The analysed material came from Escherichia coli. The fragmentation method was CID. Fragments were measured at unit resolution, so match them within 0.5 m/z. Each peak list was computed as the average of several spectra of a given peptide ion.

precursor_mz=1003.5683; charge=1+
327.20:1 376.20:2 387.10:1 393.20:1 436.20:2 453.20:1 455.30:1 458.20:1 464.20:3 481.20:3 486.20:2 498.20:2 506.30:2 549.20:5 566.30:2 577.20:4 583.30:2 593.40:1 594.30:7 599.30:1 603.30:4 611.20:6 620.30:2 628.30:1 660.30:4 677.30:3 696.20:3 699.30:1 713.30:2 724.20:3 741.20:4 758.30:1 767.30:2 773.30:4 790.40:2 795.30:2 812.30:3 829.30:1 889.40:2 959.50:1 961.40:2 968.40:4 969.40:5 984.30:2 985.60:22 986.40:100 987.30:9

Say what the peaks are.
790.40 = y_7 | 985.60 = p-H2O | 986.40 = p-NH3

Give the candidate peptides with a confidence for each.
NVIGNIFAR, probability 99%